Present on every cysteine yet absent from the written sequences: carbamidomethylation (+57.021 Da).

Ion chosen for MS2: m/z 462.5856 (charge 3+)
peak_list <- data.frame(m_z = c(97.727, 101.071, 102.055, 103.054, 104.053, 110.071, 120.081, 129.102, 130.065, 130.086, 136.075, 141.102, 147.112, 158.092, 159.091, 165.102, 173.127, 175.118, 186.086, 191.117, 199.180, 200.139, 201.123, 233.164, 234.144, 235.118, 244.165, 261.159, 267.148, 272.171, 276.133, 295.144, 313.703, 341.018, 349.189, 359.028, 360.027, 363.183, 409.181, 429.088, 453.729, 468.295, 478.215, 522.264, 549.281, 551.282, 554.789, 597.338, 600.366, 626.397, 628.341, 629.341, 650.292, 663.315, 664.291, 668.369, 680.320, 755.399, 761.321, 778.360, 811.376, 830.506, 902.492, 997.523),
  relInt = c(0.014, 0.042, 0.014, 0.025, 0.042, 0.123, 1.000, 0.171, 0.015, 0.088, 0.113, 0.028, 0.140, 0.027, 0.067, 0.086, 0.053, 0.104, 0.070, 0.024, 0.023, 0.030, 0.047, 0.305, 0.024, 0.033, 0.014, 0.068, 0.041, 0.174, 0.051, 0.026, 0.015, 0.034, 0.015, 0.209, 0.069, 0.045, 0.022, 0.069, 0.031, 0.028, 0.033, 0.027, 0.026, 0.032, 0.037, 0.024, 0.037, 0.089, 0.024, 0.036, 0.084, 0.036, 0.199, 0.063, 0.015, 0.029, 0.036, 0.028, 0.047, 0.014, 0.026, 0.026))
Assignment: IFQTDIAEHALK, probability 99%
Molecular formula: C63H100N16O19
Matched intensity: 48%
Cleavages seen: 6 of 11
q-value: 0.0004
Protein match: Arginine-hydroxylase NDUFAF5, mitochondrial (Ndufaf5, A2APY7)
Position in protein: 115-126
Organism: Mus musculus
Neutral mass: 1384.735 Da
Assignments: Q immonium = 101.071, E immonium = 102.055, H immonium = 110.071, F immonium = 120.081, y1-H2O = 129.102, y1-NH3 = 130.086, y1 = 147.112, a2 = 233.164, b2 = 261.159, FQ internal = 276.133, AEHA internal = 409.181, y4 = 468.295, y10-NH3^2+ = 554.789, y5 = 597.338, y6 = 668.369, y9 = 997.523

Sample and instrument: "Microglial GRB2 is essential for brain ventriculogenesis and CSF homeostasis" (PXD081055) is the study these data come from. The specimen is from Mus musculus. Experimental condition: material: whole brain; genotype: microglia-specific Grb2 knockout (Cx3cr1-Cre Grb2 fl/fl); health: hydrocephalus. Cleaved with trypsin. Fragmentation by HCD; spectra measured on Q Exactive Plus.